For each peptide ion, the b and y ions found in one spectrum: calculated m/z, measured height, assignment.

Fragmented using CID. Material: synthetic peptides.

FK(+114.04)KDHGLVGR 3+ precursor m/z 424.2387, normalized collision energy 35
175.119 6 y1
232.140 10 y2
251.161 1 y5^2
317.171 3 b4^2
319.690 60 y6^2
331.209 54 y3
377.204 39 y7^2
385.701 79 b5^2
390.214 16 b2
414.212 18 b6^2
441.251 58 y8^2
444.293 31 y4
470.754 41 b7^2
501.314 100 y5
518.309 2 b3
520.288 9 b8^2
548.799 4 b9^2
562.320 44 y9^2
633.336 11 b4
638.373 10 y6
753.400 4 y7
770.394 2 b5
881.495 1 y8

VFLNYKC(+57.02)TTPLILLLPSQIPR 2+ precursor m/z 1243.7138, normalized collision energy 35
474.271 2 b4
513.314 1 y4
575.371 1 y10^2
600.346 2 y5
637.334 8 b5
680.440 3 y12^2
697.399 99 y6
765.429 4 b6
782.434 1 b13^2
810.483 42 y7
895.518 1 b15^2
923.567 27 y8
925.460 13 b7
1007.082 7 y17^2
1026.508 6 b8
1036.651 48 y9
1064.103 10 y18^2
1108.132 3 b19^2
1120.645 8 y19^2
1127.555 23 b9
1149.735 12 y10
1194.180 4 y20^2
1224.608 1 b10
1262.819 2 y11
1337.692 6 b11
1359.872 100 y12
1450.776 19 b12
1460.920 28 y13
1561.968 27 y14
1563.860 12 b13
1676.944 20 b14
1721.998 62 y15
1790.028 49 b15
1850.093 17 y16

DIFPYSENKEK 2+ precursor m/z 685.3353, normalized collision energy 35
229.118 5 b2
376.187 9 b3
473.239 4 b4
497.746 56 y8^2
518.293 2 y4
547.761 2 b9^2
571.280 100 y9^2
612.283 1 b10^2
627.822 4 y10^2
636.303 2 b5
647.336 3 y5
734.368 6 y6
852.377 1 b7
897.431 5 y7
994.484 71 y8
1094.515 3 b9
1141.552 5 y9
1223.558 1 b10

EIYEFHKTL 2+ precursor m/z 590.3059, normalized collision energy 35
233.150 11 y2
243.134 8 b2
361.245 7 y3
387.711 5 y6^2
406.197 5 b3
469.243 13 y7^2
474.235 5 b7^2
498.303 8 y4
524.759 100 b8^2
525.785 26 y8^2
535.240 3 b4
645.372 10 y5
774.414 7 y6
819.367 7 b6
937.478 11 y7
947.462 8 b7
1048.510 5 b8

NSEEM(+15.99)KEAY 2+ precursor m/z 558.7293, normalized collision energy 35
182.081 39 y1
202.082 11 b2
253.118 19 y2
329.149 2 y5^2
331.125 8 b3
368.153 2 b6^2
382.161 3 y3
432.674 15 b7^2
458.192 4 y7^2
460.167 14 b4
468.192 100 b8^2
501.708 12 y8^2
510.256 9 y4
607.203 7 b5
657.291 10 y5
735.298 5 b6
786.334 20 y6
864.340 29 b7
915.376 18 y7
935.378 100 b8

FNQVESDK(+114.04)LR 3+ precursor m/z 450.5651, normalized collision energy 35
175.119 19 y1
262.119 40 b2
265.674 13 y3^2
288.203 46 y2
323.188 12 y4^2
366.704 100 y5^2
390.177 29 b3
431.225 99 y6^2
480.759 49 y7^2
489.246 33 b4
530.341 21 y3
531.746 10 b8^2
544.788 55 y8^2
588.288 3 b9^2
601.810 74 y9^2
618.288 52 b5
645.368 11 y4
705.320 1 b6
732.400 32 y5
820.347 3 b7
861.442 8 y6
960.511 4 y7

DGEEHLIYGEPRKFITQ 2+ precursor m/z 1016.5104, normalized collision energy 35
538.298 1 y9^2
568.200 12 b5
636.372 4 y5
676.372 1 y11^2
681.284 41 b6
732.914 3 y12^2
762.876 2 b13^2
792.473 4 y6
794.368 42 b7
801.444 21 y13^2
836.410 6 b14^2
865.965 15 y14^2
889.525 66 y7
892.952 19 b15^2
930.486 3 y15^2
943.476 18 b16^2
957.431 25 b8
958.997 100 y16^2
1075.589 38 y9
1143.495 28 b10
1238.653 69 y10
1240.548 2 b11
1351.737 41 y11
1396.649 3 b12
1464.821 14 y12
1524.744 3 b13
1601.880 2 y13
1784.897 1 b15

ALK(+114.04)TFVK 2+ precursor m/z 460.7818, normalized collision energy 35
147.113 12 y1
185.128 19 b2
246.181 8 y2
247.652 1 y4^2
338.195 9 b5^2
368.721 41 y5^2
387.729 3 b6^2
393.250 11 y3
425.263 23 y6^2
427.266 43 b3
494.297 46 y4
528.314 7 b4
675.382 8 b5
736.435 100 y5
774.451 33 b6
849.519 1 y6

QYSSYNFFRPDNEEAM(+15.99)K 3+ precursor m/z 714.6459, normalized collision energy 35
247.618 5 y4^2
292.129 3 b2
294.148 2 y2
365.185 7 y3
475.200 8 y8^2
494.228 3 y4
553.251 58 y9^2
626.785 53 y10^2
700.319 44 y11^2
703.312 51 b11^2
737.313 10 y6
757.341 80 y12^2
838.872 42 y13^2
882.388 34 y14^2
925.904 100 y15^2
949.393 34 y8
998.413 7 b16^2
1007.436 5 y16^2

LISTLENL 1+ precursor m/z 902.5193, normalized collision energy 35
314.207 3 b3
375.187 7 y3
415.255 25 b4
488.271 17 y4
528.339 63 b5
589.319 25 y5
657.382 83 b6
676.351 62 y6
771.425 100 b7
789.435 11 y7

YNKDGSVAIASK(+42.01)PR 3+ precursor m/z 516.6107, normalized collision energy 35
175.119 2 y1
265.158 5 y4^2
272.172 74 y2
278.114 3 b2
300.677 11 y5^2
357.219 17 y6^2
382.682 4 b7^2
392.737 12 y7^2
406.208 11 b3
418.201 25 b8^2
442.277 29 y3
474.743 65 b9^2
510.261 36 b10^2
529.309 100 y4
553.777 24 b11^2
571.812 1 y11^2
600.346 86 y5
635.859 3 y12^2
638.830 86 b12^2
665.289 2 b6
687.357 1 b13^2
713.430 17 y6
764.357 14 b7
784.468 3 y7
835.394 27 b8
948.479 8 b9
1019.516 2 b10

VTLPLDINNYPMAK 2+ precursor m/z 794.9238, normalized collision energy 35
446.243 15 y4
524.344 1 b5
609.307 4 y5
638.324 100 y11^2
639.371 6 b6
694.866 24 y12^2
723.349 3 y6
745.390 2 y13^2
752.455 3 b7
837.392 10 y7
950.476 6 y8
980.541 3 b9
1065.503 7 y9
1143.604 8 b10
1178.587 2 y10
1275.640 22 y11
1388.724 1 y12
1442.735 1 b13